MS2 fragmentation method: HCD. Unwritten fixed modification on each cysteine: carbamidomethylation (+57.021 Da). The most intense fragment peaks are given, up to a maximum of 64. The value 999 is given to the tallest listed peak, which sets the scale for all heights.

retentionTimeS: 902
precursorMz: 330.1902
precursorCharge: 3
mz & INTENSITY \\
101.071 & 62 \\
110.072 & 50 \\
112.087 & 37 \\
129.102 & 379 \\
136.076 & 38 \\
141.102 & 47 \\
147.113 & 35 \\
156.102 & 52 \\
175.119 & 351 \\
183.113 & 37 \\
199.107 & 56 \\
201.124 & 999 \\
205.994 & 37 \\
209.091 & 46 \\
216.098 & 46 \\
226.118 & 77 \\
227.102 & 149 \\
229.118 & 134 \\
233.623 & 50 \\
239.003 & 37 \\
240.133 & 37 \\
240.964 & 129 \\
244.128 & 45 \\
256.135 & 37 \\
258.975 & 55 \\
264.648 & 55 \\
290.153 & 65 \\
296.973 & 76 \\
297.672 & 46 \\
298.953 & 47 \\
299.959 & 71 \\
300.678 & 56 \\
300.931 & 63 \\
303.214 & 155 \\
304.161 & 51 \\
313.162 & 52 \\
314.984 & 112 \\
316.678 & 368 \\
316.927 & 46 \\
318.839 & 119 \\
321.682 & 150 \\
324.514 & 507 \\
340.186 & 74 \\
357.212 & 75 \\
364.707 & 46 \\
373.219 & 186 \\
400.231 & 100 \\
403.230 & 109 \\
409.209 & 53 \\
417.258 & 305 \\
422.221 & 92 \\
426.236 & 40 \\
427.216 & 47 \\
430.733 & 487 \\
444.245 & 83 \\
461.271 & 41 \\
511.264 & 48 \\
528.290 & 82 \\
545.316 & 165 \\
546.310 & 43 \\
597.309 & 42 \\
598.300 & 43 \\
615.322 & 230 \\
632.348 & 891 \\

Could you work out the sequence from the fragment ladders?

Converting the precursor at m/z 330.1902 (3+) to neutral mass gives 987.549 Da.

Beginning at water plus a proton (19.018), read the y ions from the C-terminus:
y1 175.119: +156.101 = R
y2 303.214: +128.095 = K
y3 417.258: +114.044 = N
y4 545.316: +128.058 = Q
y5 632.348: +87.032 = S
Final y -> MH+: 356.21 = unidentified residues

The b series goes from the N-terminus, and its starting value is a proton (1.007):
b2 244.128: +243.121 = a gap that may be D + K, or G + W, or R + S (this step gives no order)
b3 357.212: +113.084 = L/I
b4 444.245: +87.033 = S

Reading, N- to C-terminus: [243.121 Da]LSQNKR (unresolved stretches are given as masses). L stands for leucine or isoleucine, which have the same mass.

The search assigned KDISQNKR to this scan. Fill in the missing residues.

KD accounts for the 243.121 gap (calc. 243.122).
Peptide mass: 987.546 Da (calculated).

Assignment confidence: 99%
Peak annotations: 101.071 -> immonium Q; 112.087 -> immonium R-NH3; 175.119 -> y1; 183.113 -> IS-H2O internal; 201.124 -> IS internal; 216.098 -> SQ internal; 226.118 -> b2-H2O; 227.102 -> b2-NH3; 229.118 -> DI internal; 244.128 -> b2; 264.648 -> y4-NH3(2+); 303.214 -> y2; 316.678 -> y5(2+); 324.514 -> p-NH3(3+); 340.186 -> b3-NH3; 357.212 -> b3; 364.707 -> y6-NH3(2+); 373.219 -> y6(2+); 400.231 -> y3-NH3; 417.258 -> y3; 422.221 -> y7-NH3(2+); 426.236 -> b4-H2O; 427.216 -> b4-NH3; 430.733 -> y7(2+); 444.245 -> b4; 528.290 -> y4-NH3; 545.316 -> y4; 615.322 -> y5-NH3; 632.348 -> y5